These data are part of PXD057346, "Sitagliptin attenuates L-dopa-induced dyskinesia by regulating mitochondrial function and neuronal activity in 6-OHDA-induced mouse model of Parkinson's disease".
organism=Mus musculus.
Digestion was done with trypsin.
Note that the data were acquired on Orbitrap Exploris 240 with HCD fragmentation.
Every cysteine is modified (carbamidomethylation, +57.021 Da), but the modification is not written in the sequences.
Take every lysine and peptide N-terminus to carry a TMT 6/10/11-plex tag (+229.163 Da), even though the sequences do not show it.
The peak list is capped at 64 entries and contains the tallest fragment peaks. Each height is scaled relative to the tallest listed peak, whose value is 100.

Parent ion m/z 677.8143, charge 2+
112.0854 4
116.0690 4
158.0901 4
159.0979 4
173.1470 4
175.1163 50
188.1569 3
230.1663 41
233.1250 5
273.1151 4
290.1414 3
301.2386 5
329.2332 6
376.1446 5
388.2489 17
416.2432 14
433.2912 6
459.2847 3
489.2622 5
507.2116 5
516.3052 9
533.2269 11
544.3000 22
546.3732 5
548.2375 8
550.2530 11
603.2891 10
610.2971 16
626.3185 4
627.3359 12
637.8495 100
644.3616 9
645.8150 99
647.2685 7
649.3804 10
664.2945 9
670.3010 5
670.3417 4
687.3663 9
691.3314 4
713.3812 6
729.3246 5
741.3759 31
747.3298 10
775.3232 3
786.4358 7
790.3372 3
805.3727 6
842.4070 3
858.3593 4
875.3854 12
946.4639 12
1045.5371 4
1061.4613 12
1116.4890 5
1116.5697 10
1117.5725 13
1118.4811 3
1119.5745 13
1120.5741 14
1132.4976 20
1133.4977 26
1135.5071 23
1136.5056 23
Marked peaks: 175.1163 (y1); 290.1414 (y2); 550.2530 (y4); 664.2945 (y5); 416.2432 (b1); 544.3000 (b2); 691.3314 (b3); 805.3727 (b4); 158.0901 (y1-NH3); 273.1151 (y2-NH3); 533.2269 (y4-NH3); 647.2685 (y5-NH3); 747.3298 (y6-CH4SO); 875.3854 (y7-CH4SO); 627.3359 (b3-CH4SO); 741.3759 (b4-CH4SO); 388.2489 (a1); 516.3052 (a2); 645.8150 (parent-CH4SO^2); 376.1446 (internal-PYD); 112.0854 (imm R-NH3); 230.1663 (intact tag)
Possible sequences:
1. WQM[+15.9949]NPYDR - 0.99
Modifications: oxidation on M3 | Mass error: -14.6 ppm | Intensity explained: 47% | Bond coverage: 6 of 7 | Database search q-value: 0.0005 | Protein match: ATP-dependent RNA helicase DDX1 (Ddx1, Q91VR5) | Location: 91-98 | Protein's organism: Mus musculus | Precursor neutral mass: 1353.614 Da | Order not shown by the fragments: P5-Y6